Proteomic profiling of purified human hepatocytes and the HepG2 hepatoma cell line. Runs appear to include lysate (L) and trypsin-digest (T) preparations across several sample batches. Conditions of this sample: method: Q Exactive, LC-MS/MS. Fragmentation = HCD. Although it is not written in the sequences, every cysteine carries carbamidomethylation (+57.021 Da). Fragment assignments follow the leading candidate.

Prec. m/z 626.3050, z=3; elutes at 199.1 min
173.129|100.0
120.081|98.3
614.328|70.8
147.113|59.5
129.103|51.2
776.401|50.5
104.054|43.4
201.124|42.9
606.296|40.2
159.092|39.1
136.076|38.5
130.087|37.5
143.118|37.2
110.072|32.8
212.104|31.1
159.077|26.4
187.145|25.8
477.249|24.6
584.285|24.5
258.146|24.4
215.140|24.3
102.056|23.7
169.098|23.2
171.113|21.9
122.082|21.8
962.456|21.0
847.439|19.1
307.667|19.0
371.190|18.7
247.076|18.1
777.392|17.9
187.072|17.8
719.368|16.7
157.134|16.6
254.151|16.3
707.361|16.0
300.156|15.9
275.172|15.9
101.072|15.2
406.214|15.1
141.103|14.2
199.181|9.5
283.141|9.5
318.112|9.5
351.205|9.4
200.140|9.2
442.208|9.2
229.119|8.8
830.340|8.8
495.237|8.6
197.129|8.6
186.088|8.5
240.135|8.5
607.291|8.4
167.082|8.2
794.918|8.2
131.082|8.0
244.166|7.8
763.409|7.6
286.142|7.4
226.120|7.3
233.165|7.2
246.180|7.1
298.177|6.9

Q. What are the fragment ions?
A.
y1 +K: 147.113
y2 +Q: 275.172
y3 +M: 406.214
y4 +A: 477.249
y5 +E: 606.296
y7 +GL: 776.401
y8 +A: 847.439
y9 +D: 962.456
b2 +SL: 201.124
b3 +P: 298.177
y1-H2O: 129.103
y1-NH3: 130.087
y2-NH3: 258.146
b4-H2O: 351.205
a2: 173.129
int. GLE: 300.156
int. AMD: 318.112
int. PAWS: 442.208
int. PAWSAA: 584.285
immonium Q: 101.072
immonium E: 102.056
immonium M: 104.054
immonium W: 159.092

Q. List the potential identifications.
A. SLPAWSAAMDAGLEAMQK
Chance of being right: 99%

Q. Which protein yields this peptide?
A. Triokinase/FMN cyclase (TKFC, Q3LXA3), residues 467 to 484.

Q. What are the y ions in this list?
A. y1, y2, y3, y4, y5, y7, y8 and y9.

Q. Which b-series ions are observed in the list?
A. b2 and b3.

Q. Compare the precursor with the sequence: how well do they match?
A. Compared with the calculated m/z (626.3026), the error amounts to +3.9 ppm.